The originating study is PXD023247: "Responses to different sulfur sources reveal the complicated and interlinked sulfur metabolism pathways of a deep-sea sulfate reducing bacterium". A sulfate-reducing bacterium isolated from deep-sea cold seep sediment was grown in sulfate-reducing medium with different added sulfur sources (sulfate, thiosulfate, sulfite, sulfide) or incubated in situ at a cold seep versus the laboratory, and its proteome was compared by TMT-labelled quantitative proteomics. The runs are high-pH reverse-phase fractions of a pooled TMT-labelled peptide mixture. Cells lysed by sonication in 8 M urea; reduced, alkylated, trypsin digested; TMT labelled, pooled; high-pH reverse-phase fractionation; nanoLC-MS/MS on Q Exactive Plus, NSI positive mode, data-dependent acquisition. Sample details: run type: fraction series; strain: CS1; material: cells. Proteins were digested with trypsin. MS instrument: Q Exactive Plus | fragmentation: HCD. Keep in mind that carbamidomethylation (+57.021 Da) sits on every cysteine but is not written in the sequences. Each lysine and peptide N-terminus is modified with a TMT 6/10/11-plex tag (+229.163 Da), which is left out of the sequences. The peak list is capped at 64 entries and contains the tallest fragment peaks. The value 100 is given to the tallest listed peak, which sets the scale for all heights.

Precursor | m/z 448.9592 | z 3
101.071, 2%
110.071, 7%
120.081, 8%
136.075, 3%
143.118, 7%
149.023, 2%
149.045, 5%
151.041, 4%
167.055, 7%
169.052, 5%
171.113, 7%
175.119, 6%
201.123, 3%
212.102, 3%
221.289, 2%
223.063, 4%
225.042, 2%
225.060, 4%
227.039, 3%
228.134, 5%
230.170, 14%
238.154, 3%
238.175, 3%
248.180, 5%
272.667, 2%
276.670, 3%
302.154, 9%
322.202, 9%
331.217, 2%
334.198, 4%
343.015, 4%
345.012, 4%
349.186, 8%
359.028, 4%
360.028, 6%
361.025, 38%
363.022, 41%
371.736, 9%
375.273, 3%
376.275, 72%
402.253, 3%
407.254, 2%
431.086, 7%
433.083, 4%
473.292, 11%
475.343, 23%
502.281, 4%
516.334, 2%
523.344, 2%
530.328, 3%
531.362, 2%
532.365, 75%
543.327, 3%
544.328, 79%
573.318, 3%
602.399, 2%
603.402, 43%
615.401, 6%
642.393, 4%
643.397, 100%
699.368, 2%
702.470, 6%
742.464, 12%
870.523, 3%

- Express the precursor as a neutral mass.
  The value is 1343.856 Da, the product of (m/z − 1.00728) and 3.

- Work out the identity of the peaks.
  * 376.275 = y1 +K
* 475.343 = y2 +V
* 238.175 = y2++
* 532.365 = y3 +G
* 603.402 = y4 +A
* 702.470 = y5 +V
* 331.217 = b1 +T
* 402.253 = b2 +A
* 473.292 = b3 +A
* 544.328 = b4 +A
* 643.397 = b5 +V
* 742.464 = b6 +V
* 870.523 = b8 +AG
* 516.334 = a4
* 615.401 = a5
* 143.118 = AV-CO internal
* 171.113 = AV internal
* 228.134 = VAG internal
* 230.170 = intact tag

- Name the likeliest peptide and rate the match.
  TAAAVVAGVK
Certainty: 0.99